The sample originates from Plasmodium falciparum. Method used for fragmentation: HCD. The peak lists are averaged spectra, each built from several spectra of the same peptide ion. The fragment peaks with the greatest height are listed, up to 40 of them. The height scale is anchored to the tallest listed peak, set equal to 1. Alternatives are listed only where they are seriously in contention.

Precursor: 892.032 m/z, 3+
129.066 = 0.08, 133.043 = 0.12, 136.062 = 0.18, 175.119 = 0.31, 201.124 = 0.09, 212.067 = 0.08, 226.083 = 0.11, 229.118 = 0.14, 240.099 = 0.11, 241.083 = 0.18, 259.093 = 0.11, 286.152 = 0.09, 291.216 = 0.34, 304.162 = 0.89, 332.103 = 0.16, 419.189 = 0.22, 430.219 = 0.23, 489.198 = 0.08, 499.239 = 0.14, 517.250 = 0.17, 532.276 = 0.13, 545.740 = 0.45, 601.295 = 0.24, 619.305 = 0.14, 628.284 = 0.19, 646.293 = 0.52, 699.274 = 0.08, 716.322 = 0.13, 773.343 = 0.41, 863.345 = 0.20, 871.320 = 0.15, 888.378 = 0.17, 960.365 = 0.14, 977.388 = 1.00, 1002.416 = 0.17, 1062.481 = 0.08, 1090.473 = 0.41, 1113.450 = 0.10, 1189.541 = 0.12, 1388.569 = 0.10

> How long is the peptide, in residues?
It has 22 residues.

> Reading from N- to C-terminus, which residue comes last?
The residue is arginine (R).

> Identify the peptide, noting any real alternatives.
1. [iTRAQ4plex]-GNNSEC[Carbamidomethyl]GNIVEEQNNGDS[Phospho]LDER: 99%

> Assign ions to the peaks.
133.043 → imm C(cam)
175.119 → y1
201.124 → int(VE-CO)
229.118 → int(VE)
241.083 → int(EE-H2O)
259.093 → int(EE)
286.152 → y2-H2O
304.162 → y2
332.103 → int(C[Carbamidomethyl]GN)
419.189 → y3
430.219 → b3
499.239 → b4-H2O
517.250 → b4
532.276 → y4
601.295 → y5-H3PO4
628.284 → b5-H2O
646.293 → b5
699.274 → y5
716.322 → y6-H3PO4
773.343 → y7-H3PO4
863.345 → b7
871.320 → y7
960.365 → b8-NH3
977.388 → b8
1062.481 → a9
1090.473 → b9
1189.541 → b10